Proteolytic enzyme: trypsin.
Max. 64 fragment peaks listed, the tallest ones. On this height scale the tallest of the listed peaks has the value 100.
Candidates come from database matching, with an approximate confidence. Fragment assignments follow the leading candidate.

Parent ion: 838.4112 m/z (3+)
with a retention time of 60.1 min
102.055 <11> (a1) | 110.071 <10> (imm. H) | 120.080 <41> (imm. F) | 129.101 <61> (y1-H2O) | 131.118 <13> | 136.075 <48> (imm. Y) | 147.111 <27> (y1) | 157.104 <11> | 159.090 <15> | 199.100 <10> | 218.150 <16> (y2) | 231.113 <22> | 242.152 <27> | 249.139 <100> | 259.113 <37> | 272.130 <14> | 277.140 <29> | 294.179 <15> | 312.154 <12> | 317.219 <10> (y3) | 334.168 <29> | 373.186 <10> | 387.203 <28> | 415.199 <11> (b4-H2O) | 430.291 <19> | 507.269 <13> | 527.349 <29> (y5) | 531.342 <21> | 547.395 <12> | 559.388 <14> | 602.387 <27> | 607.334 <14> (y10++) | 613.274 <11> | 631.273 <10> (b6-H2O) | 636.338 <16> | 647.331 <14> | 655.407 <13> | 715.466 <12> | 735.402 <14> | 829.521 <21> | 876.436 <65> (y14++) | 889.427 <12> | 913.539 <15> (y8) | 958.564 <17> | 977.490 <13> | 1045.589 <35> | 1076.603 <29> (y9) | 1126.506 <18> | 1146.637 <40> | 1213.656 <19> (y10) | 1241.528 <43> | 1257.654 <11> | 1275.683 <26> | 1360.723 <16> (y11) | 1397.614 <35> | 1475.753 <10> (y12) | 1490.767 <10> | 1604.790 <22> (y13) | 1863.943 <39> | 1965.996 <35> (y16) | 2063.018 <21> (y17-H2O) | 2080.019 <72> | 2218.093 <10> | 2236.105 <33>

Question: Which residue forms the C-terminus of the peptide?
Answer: Lysine, symbol K.

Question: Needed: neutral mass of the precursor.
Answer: It is 2512.212 Da, since (m/z − 1.00728) × 3 gives that value.

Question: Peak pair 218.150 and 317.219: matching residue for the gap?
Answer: Between the peaks lies a gap of 99.069, matching valine (V), for which the residue mass is 99.068.

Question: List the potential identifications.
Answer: EFGVDTIFEDFHYEEKPLVAK (confidence 0.99)